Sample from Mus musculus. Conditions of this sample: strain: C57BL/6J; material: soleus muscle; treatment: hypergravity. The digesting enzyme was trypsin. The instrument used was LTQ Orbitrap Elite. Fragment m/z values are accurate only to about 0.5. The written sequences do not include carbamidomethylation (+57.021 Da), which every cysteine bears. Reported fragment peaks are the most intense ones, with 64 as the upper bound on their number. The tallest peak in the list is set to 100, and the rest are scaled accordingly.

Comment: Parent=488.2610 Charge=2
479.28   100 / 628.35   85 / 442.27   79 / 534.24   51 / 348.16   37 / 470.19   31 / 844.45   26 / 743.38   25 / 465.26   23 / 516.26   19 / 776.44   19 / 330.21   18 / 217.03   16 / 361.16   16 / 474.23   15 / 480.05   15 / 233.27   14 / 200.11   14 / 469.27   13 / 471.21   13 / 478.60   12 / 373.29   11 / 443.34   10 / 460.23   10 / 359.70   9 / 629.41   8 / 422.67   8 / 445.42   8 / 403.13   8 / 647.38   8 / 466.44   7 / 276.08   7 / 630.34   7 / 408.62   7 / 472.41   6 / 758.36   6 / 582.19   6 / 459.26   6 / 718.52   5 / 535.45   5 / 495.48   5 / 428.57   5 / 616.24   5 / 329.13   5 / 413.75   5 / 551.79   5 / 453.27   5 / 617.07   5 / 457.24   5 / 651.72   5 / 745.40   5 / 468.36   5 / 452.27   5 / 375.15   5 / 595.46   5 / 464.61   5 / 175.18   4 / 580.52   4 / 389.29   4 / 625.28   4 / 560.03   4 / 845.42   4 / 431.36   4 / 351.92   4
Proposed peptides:
#1 AKELWDTL | high, 99%
Formula: C45H70N10O14; Calculated monoisotopic mass: 974.5073 Da; Mass error: +0.2 ppm; Share of listed intensity explained: 59%; Cleavages seen: 6 of 7; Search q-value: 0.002; Taxon: Mus musculus; Peptide ends: one end was not made by the enzyme; Stretches of unproven order: A1-K2
Peak assignments:
479.28 → precursor-H2O++
628.35 → b5
442.27 → b4
534.24 → y4
348.16 → y3
844.45 → b7
743.38 → b6
516.26 → y4-H2O
776.44 → y6
330.21 → y3-H2O
233.27 → y2
200.11 → b2
443.34 → b4 M+1
629.41 → b5 M+1
647.38 → y5
758.36 → y6-H2O
329.13 → b3
845.42 → b7 M+1